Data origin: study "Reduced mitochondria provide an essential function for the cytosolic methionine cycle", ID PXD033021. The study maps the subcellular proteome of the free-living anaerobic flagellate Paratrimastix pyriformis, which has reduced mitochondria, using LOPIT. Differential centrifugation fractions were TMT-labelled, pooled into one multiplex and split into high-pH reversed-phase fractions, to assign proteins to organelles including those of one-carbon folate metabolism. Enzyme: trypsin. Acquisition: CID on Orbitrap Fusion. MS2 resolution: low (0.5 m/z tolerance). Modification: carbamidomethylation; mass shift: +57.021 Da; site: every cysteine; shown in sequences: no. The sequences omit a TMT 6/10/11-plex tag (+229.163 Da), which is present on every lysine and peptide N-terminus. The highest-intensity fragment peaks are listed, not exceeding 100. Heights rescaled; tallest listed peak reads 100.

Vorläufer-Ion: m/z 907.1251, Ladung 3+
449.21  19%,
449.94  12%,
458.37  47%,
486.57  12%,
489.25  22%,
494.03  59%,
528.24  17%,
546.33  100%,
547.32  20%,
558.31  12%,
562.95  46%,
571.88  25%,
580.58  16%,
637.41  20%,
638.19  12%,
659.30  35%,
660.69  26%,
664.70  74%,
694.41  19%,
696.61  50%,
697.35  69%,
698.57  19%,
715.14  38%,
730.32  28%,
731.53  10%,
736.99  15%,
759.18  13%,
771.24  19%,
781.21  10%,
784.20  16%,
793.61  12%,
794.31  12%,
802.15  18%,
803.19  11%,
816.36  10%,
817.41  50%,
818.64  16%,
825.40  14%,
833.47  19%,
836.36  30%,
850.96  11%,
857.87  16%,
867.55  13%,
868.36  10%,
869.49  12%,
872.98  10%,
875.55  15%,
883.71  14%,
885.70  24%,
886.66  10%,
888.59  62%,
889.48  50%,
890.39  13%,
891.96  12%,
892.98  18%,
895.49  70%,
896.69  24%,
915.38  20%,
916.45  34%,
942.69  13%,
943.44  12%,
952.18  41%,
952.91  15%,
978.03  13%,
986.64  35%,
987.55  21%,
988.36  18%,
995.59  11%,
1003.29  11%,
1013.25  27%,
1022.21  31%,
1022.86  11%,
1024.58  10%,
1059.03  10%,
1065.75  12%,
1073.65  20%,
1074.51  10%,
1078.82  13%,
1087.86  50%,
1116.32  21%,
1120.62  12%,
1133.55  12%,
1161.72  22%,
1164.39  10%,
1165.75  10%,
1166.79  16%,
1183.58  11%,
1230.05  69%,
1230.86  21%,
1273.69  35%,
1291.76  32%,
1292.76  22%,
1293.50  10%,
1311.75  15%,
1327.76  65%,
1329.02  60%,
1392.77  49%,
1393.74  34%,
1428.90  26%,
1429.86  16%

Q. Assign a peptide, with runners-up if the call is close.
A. DLPCSIASSMTPDQVASALGNLSR
Estimated confidence: very high
Runners-up: -

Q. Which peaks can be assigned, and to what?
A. 546.33 -> y5, 664.70 -> y13++, 1230.05 -> b22++, 1327.76 -> y13, 888.59 -> y9, 817.41 -> y8, 1087.86 -> b19++, 1392.77 -> b11, 458.37 -> b2, 952.18 -> b16++, 715.14 -> y14++, 659.30 -> y6, 986.64 -> b7, 916.45 -> b15++, 1393.74 -> b11 13C, 1291.76 -> b10, 1022.21 -> b18-H2O++, 730.32 -> y7, 1428.90 -> y14, 489.25 -> y4, 1292.76 -> b10 13C, 1116.32 -> b20++, 1073.65 -> b8, 547.32 -> y5 13C, 1429.86 -> y14 13C, 995.59 -> b17++, 1003.29 -> y20++, 1074.51 -> b8 13C

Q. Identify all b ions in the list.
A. b2, b7, b8, b10, b11, b15, b16, b17, b19, b20 and b22.

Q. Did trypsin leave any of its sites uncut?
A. There are none.